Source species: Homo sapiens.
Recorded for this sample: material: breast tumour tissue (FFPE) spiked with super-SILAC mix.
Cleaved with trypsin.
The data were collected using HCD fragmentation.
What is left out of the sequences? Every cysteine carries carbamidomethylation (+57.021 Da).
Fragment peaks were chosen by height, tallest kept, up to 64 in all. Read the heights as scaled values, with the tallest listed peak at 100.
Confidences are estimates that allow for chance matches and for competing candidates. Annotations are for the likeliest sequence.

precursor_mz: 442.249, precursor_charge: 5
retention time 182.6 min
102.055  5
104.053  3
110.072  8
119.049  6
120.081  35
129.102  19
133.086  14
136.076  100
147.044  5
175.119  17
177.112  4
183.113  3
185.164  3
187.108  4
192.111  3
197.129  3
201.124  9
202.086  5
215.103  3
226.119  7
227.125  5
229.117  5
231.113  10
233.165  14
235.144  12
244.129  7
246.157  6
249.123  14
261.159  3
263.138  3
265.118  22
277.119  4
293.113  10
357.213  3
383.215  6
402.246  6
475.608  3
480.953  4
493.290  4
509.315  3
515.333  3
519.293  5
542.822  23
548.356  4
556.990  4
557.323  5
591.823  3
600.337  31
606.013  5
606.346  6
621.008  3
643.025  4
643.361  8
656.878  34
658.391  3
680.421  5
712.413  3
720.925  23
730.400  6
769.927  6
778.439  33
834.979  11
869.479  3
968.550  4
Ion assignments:
imm. E 102.055
imm. H 110.072
imm. F 120.081
imm. Y 136.076
y1 175.119
int. DV-28 187.108
y3^2+ 192.111
int. LD-28 201.124
int. DV 215.103
int. LD 229.117
int. FL-28 233.165
a2 235.144
int. DK 244.129
y2 246.157
int. EF-28 249.123
int. FL 261.159
b2 263.138
int. YE-28 265.118
int. EF 277.119
int. YE 293.113
int. LDK 357.213
y3 383.215
y12^3+ 480.953
y8^2+ 493.290
y13^3+ 519.293
y9^2+ 542.822
y14^3+ 556.990
y14^3+ isotope 557.323
y10-17^2+ 591.823
y10^2+ 600.337
y15^3+ 606.013
y15^3+ isotope 606.346
y5 643.361
y11^2+ 656.878
y12-17^2+ 712.413
y12^2+ 720.925
y6 730.400
y13-17^2+ 769.927
y13^2+ 778.439
y14^2+ 834.979
y7-17 869.479
y8-17 968.550
Likeliest peptide: VYEFLDKLDVVRSFLHAR
Estimated probability: 99%
Modified residues: none; Molecular formula: C103H159N27O27; Share of listed intensity explained: 81%; Protein: 26S proteasome non-ATPase regulatory subunit 3 (PSMD3, O43242); Neutral mass: 2206.209 Da; Residues the ladder does not order: V1-Y2, V11-R12, F14-L15